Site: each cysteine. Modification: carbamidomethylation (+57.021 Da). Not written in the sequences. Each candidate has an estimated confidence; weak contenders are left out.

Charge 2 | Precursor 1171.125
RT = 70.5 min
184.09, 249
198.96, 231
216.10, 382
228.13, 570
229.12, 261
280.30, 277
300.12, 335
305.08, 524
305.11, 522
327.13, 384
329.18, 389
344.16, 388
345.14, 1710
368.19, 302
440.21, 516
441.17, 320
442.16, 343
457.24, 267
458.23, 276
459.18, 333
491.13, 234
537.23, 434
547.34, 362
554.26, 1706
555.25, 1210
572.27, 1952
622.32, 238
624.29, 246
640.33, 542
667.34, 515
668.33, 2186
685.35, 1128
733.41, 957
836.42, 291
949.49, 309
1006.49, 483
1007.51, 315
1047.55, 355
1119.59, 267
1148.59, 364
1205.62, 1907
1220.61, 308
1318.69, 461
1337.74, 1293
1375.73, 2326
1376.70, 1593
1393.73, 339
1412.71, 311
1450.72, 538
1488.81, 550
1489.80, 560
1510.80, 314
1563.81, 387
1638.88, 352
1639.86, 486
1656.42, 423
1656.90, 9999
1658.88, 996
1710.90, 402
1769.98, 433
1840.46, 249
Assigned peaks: 547.34 (y5), 733.41 (y7), 1047.55 (y9), 1148.59 (y10), 1205.62 (y11), 1318.69 (y12), 1375.73 (y13), 1488.81 (y14), 1656.90 (y16), 1769.98 (y17), 228.13 (b2), 329.18 (b3), 457.24 (b5), 572.27 (b6), 685.35 (b7), 1638.88 (y16-H2O), 1639.86 (y16-NH3), 368.19 (b4-H2O), 440.21 (b5-NH3), 554.26 (b6-H2O), 555.25 (b6-NH3), 667.34 (b7-H2O), 668.33 (b7-NH3), 836.42 (b9-NH3), 949.49 (b10-NH3), 1119.59 (b12-NH3), 216.10 (int(NT)), 229.12 (int(DI)), 344.16 (int(NTGA)), 345.14 (int(TGAD))
Candidates:
  LNTGADIPALGLGTWQGESTLVK - high, 98%
Bonds covered: 13 of 22
Protein match: NADP-dependent oxidoreductase domain-containing protein (SMACR_06811, A0A8S8ZJY3)
Protein positions: 8-30
Organism: Sordaria macrospora
Neutral mass: 2340.235 Da
Stretches of unproven order: L1-N2, G4-A5, P8-A9, W15-Q16, G17-E18, S19-K23

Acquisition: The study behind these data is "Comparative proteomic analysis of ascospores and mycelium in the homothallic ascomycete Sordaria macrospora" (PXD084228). This one is from Sordaria macrospora. Conditions of this sample: genotype: wild type; medium: SWG medium. The protein sample was treated with trypsin for digestion. Spectra were recorded on Q Exactive HF using HCD fragmentation.